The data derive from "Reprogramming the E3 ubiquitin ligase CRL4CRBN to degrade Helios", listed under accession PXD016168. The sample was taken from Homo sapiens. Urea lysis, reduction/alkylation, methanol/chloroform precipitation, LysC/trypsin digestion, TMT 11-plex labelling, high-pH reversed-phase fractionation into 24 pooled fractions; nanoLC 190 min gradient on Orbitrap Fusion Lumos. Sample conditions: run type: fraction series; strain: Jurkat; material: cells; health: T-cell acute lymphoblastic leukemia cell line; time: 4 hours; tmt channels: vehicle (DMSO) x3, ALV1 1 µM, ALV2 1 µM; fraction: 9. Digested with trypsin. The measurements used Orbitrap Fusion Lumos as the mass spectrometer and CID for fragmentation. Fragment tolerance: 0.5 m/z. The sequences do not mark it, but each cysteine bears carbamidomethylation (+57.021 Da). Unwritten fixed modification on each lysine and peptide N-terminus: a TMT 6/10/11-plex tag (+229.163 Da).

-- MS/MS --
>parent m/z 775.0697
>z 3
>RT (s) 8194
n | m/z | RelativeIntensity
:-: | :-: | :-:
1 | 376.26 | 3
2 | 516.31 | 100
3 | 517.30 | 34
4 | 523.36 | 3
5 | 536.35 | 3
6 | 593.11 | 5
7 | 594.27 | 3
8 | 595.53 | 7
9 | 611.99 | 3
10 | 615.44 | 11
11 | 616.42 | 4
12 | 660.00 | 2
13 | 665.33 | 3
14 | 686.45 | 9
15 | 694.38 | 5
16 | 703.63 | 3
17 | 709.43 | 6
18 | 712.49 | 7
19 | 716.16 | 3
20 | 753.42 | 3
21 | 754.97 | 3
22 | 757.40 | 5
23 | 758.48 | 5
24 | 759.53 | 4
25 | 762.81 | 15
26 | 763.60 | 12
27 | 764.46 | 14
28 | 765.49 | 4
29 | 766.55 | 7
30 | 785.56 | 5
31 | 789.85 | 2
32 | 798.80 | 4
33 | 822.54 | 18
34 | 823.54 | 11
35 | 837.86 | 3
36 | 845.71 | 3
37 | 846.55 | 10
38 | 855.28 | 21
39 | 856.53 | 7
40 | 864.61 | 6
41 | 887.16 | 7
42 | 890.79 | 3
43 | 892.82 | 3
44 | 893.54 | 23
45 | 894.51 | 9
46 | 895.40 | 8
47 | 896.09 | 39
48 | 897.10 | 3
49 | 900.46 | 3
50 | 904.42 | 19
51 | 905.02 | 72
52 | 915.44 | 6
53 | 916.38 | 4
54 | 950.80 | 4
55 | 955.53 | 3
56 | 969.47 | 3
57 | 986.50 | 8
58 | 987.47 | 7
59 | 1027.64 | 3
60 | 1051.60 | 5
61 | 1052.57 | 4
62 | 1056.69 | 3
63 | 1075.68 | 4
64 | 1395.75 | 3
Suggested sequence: ATGSYIAGTNGNSN[+0.9840]GLVPMLR 90%
Mods: deamidation on N14; Precursor error: +1.4 ppm; Protein's organism: Homo sapiens
Ions assigned: y4 = 516.31; y5 = 615.44; y7 = 785.56; y8 = 900.46; b5 = 709.43; b6 = 822.54; b7 = 893.54; b9 = 1051.60; b11(2+) = 611.99; b13(2+) = 712.49; b16(2+) = 855.28; b17(2+) = 904.42; y4 M+1 = 517.30; y5 M+1 = 616.42; b6 M+1 = 823.54; b7 M+1 = 894.51